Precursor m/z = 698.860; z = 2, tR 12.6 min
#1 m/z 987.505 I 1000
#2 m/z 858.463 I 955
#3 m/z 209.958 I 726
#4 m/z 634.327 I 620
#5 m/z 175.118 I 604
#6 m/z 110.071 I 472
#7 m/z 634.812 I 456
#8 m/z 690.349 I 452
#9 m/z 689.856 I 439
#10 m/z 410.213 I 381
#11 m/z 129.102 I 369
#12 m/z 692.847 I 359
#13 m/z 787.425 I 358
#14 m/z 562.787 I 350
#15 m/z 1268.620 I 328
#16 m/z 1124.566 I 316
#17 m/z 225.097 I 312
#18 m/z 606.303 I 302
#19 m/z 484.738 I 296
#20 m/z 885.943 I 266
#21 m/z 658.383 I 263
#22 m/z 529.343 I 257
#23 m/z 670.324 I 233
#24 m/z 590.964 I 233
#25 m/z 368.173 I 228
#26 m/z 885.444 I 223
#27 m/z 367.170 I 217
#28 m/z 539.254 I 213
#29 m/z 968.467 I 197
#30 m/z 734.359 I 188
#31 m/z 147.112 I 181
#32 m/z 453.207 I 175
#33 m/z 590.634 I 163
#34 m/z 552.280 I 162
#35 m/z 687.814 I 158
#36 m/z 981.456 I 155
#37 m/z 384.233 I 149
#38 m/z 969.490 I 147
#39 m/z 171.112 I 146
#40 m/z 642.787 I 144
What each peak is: 110.071 imm H | 175.118 y1 | 225.097 internal-SH | 410.213 b4 | 529.343 y4 | 539.254 b5 | 562.787 y9(2+) | 606.303 y10(2+) | 634.812 y11(2+) | 658.383 y5 | 689.856 parent-H2O(2+) | 690.349 parent-NH3(2+) | 787.425 y6 | 858.463 y7 | 969.490 y8-H2O | 981.456 b9 | 987.505 y8 | 1124.566 y9 | 1268.620 y11
ID: KGSHEAEEIQIR 99%
Mods: none
Chemical formula: C58H97N19O21
Calculated mass: 1395.7106 Da
Explained intensity: 59%

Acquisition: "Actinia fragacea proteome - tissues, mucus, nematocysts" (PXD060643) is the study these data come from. Material from Actinia fragacea was analysed. SDT lysis with sonication (tissues homogenised), FASP with trypsin digestion, C18 desalting; nano-LC-MS/MS on PepMap C18 column, Q Exactive HF, positive mode, data-dependent top-15 acquisition. Digest: trypsin. Instrument of acquisition: Q Exactive HF.